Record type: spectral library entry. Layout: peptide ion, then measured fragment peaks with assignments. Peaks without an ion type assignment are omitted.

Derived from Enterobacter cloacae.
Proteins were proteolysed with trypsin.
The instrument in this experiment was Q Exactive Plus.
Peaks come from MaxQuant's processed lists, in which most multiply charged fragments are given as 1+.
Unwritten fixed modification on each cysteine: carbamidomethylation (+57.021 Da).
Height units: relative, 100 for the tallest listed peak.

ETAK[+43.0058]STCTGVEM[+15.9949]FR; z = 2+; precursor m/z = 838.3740
175.120: 8% "y1"
203.103: 4% "a2"
213.088: 10% "b2-18"
231.098: 5% "b2"
243.146: 6% "internal AK[+43.0058]"
284.125: 14% "b3-18"
302.134: 4% "b3"
322.188: 7% "y2"
405.228: 3% "y3-64"
455.228: 7% "b4-18"
469.226: 11% "y3"
473.237: 2% "b4"
534.270: 5% "y4-64"
542.256: 4% "b5-18"
598.268: 23% "y4"
690.360: 12% "y6-64"
697.338: 7% "y5"
754.359: 34% "y6"
791.411: 14% "y7-64"
855.406: 37% "y7"
951.437: 21% "y8-64"
1015.438: 45% "y8"
1052.486: 26% "y9-64"
1098.472: 4% "y9-18"
1116.485: 50% "y9"
1139.518: 62% "y10-64"
1185.501: 9% "y10-18"
1203.517: 100% "y10"
1374.611: 4% "y11"
How sure: probable

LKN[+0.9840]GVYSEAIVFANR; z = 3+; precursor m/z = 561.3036
120.081: 19% "imm(F)"
136.076: 26% "imm(Y)"
157.134: 7% "internal AI-28"
158.092: 4% "y1-17"
175.119: 22% "y1"
185.129: 4% "internal AI"
217.082: 6% "internal SE"
272.136: 6% "y2-17"
288.119: 6% "internal SEA"
289.162: 4% "y2"
360.199: 29% "y3"
400.218: 6% "internal KN[+0.9840]GV"
435.187: 4% "internal N[+0.9840]GVY"
460.252: 5% "y8^2+"
490.241: 6% "y4-17"
507.269: 100% "y4"
513.307: 5% "b5"
606.337: 100% "y5"
676.373: 8% "b6"
719.421: 30% "y6"
763.397: 4% "b7"
790.459: 16% "y7"
874.435: 4% "b8-18"
892.443: 14% "b8"
935.486: 7% "a9"
945.467: 5% "b9-18"
963.480: 37% "b9"
1076.566: 14% "b10"
How sure: probable

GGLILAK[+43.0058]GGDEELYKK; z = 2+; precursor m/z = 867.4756
129.103: 26% "y1-18"
136.075: 20% "imm(Y)"
147.113: 10% "y1"
171.113: 9% "internal GL"
199.181: 5% "internal LI-28"
227.175: 5% "internal LI"
228.135: 63% "b3"
243.135: 5% "internal EL"
275.209: 10% "y2"
292.166: 7% "internal YK"
313.223: 31% "a4"
341.219: 52% "b4"
426.310: 10% "a5"
438.275: 11% "y3"
454.306: 16% "b5"
497.348: 8% "a6"
525.343: 12% "b6"
551.357: 7% "y4"
640.828: 7% "y11^2+"
679.420: 5% "b7-17"
697.376: 9% "y12^2+"
809.443: 17% "y6"
858.971: 5% "prec-17^2+"
981.489: 8% "y8"
1020.513: 5% "y9-18"
1038.516: 100% "y9"
1192.589: 20% "y10-17"
1209.619: 8% "y10"
1263.631: 28% "y11-17"
1280.661: 20% "y11"
1376.708: 23% "y12-17"
How sure: probable